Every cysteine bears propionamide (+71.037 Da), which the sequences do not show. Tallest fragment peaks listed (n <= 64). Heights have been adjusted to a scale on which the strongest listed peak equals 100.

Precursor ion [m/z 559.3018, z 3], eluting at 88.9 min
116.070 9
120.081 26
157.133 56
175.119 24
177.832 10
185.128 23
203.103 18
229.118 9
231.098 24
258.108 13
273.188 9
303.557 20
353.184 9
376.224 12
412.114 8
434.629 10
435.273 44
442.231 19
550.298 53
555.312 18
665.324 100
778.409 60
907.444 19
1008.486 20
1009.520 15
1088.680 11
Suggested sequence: ALEQLLTELDDFLR
Posterior probability: 99%
Alternative assignments: -
PTMs: none
Matched intensity: 82%
Cleavages seen: 10 of 13
Protein: Actin filament-associated protein 1-like 2 (AFAP1L2, Q17R10)
Location: 6-19
Taxon: Bos taurus
Measured neutral mass: 1674.884 Da
Order not fixed by the main ion series: A1-L2, E3-Q4, F12-L13
Interpreted peaks: 120.081: immonium F | 157.133: a2 | 175.119: y1 | 185.128: b2 | 203.103: int. TE-CO | 229.118: int. LD | 231.098: int. TE | 258.108: int. EQ | 435.273: y3 | 442.231: b4 | 550.298: y4 | 555.312: b5 | 665.324: y5 | 778.409: y6 | 907.444: y7 | 1008.486: y8

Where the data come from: Sample: Bos taurus. Sample conditions: strain: German Holstein; material: kidney cortex and medulla; medium: total mixed ration, 15% crude protein. The protease used was trypsin. The instrument used was Q Exactive HF.